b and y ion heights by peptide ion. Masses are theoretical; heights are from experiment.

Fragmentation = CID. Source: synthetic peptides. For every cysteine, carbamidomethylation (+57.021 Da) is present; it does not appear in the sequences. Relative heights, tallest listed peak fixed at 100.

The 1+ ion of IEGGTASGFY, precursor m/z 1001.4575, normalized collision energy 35
458.225/8 [b5]
473.203/8 [y4]
529.262/17 [b6]
544.240/14 [y5]
616.294/8 [b7]
645.288/11 [y6]
673.315/25 [b8]
702.309/6 [y7]
759.331/61 [y8]
820.384/100 [b9]
888.373/8 [y9]

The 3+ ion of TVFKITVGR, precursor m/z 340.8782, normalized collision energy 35
201.123/11 [b2]
232.140/1 [y2]
331.209/3 [y3]
410.756/100 [y7++]
432.257/2 [y4]
460.290/5 [y8++]
545.341/3 [y5]

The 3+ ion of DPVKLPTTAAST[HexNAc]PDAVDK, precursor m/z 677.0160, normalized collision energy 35
262.140/11 [y2]
312.155/5 [b3]
322.666/3 [y6++]
361.208/4 [y3]
426.745/5 [b8++]
432.245/5 [y4]
440.250/4 [b4]
462.263/27 [b9++]
474.730/5 [y7++]
497.782/52 [b10++]
518.246/3 [y8++]
541.298/24 [b11++]
547.272/5 [y5]
553.334/14 [b5]
589.283/4 [y10++]
639.807/6 [y11++]
644.325/100 [y6]
650.387/3 [b6]
693.362/3 [b12++]
738.857/9 [y13++]
741.888/1 [b13++]
751.435/6 [b7]
795.399/12 [y14++]
799.401/3 [b14++]
834.920/9 [b15++]
852.483/7 [b8]
859.446/11 [y15++]
884.454/6 [b16++]
908.981/13 [y16++]
923.520/19 [b9]
941.968/2 [b17++]
957.507/1 [y17++]
994.557/33 [b10]
1081.589/10 [b11]

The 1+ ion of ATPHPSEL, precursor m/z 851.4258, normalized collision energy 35
407.204/16 [b4]
445.229/36 [y4]
582.288/5 [y5]
591.289/2 [b6]
679.341/100 [y6]
720.331/18 [b7]

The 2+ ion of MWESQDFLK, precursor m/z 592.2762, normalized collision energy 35
260.197/5 [y2]
318.127/38 [b2]
407.265/6 [y3]
447.170/16 [b3]
522.292/8 [y4]
526.756/16 [y8++]
534.202/3 [b4]
650.351/4 [y5]
662.260/4 [b5]
737.383/40 [y6]
777.287/5 [b6]
866.425/100 [y7]
924.356/4 [b7]
1037.440/9 [b8]
1052.505/16 [y8]

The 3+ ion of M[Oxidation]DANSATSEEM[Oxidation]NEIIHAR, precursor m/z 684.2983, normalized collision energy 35
246.156/5 [y2]
263.070/16 [b2]
305.195/2 [y5++]
334.107/17 [b3]
369.716/2 [y6++]
383.215/11 [y3]
448.150/11 [b4]
496.299/13 [y4]
500.256/9 [y8++]
535.182/9 [b5]
564.777/9 [y9++]
606.219/10 [b6]
609.383/18 [y5]
629.298/5 [y10++]
672.814/61 [y11++]
707.266/2 [b7]
723.338/38 [y12++]
738.426/4 [y6]
758.857/45 [y13++]
794.299/2 [b8]
802.373/53 [y14++]
852.469/5 [y7]
859.394/100 [y15++]
894.913/71 [y16++]
903.369/1 [b16++]
923.341/2 [b9]
938.888/2 [b17++]
952.426/22 [y17++]
999.504/2 [y8]

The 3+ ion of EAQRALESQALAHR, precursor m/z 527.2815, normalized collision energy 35
156.593/1 [y2++]
175.119/7 [y1]
192.111/3 [y3++]
201.087/3 [b2]
243.127/3 [b4++]
248.653/10 [y4++]
284.172/7 [y5++]
312.178/22 [y2]
335.188/3 [b6++]
348.201/4 [y6++]
383.215/78 [y3]
391.717/31 [y7++]
399.709/3 [b7++]
443.225/13 [b8++]
456.238/9 [y8++]
485.247/6 [b4]
496.299/98 [y4]
507.254/15 [b9++]
512.780/3 [y9++]
542.773/42 [b10++]
548.299/3 [y10++]
556.284/6 [b5]
567.336/100 [y5]
599.315/6 [b11++]
626.349/6 [y11++]
634.833/3 [b12++]
669.368/24 [b6]
690.379/18 [y12++]
695.395/16 [y6]
703.363/15 [b13++]
725.897/4 [y13++]
782.427/22 [y7]
798.410/34 [b7]
885.442/9 [b8]
911.469/7 [y8]
1013.501/6 [b9]
1084.538/10 [b10]
1268.659/1 [b12]